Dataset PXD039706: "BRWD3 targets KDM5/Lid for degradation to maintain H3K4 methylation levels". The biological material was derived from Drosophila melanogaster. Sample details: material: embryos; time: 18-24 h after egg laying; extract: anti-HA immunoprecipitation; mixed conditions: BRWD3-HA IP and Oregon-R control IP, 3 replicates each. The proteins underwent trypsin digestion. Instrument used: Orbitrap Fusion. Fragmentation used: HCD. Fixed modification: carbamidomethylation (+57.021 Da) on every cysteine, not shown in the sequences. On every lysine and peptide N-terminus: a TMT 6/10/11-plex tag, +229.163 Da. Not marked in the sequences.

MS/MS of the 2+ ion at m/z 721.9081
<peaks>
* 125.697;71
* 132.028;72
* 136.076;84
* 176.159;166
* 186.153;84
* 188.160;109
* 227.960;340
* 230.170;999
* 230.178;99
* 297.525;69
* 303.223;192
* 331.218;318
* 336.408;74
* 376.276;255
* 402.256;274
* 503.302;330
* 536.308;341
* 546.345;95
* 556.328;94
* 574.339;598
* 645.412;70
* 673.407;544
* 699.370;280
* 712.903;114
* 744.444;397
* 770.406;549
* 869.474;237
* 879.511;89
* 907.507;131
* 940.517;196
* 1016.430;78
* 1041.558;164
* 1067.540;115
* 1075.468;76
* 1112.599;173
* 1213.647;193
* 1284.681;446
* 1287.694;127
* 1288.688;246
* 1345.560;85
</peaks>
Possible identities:
#1 TATAVAYCK: firm, 99%
Molecular formula: C58[13C]8H109N13[15N]2O18S | Calculated mass: 1441.8005 Da | Mass error: +0.8 ppm | Matched intensity: 74% | Cleavages seen: 8 of 8 | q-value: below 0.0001 | From protein: Small ribosomal subunit protein uS9 (RpS16, Q9W237) | Residues: 20-28 | Organism: Drosophila melanogaster | Neutral mass: 1441.802 Da | Order taken from the database: none
Assignments: 230.17 = tag ion | 574.34 = b4 | 770.41 = y4 | 673.41 = b5 | 744.44 = b6 | 536.31 = y2 | 503.30 = b3 | 331.22 = b1 | 699.37 = y3 | 402.26 = b2 | 376.28 = y1 | 869.47 = y5 | 940.52 = y6 | 303.22 = a1 | 1112.60 = y8 | 1041.56 = y7 | 907.51 = b7 | 1067.54 = b8 | 712.90 = prec-H2O^2 | 546.35 = a4 | 556.33 = b4-H2O | 879.51 = a7 | 136.08 = Y immonium | 645.41 = a5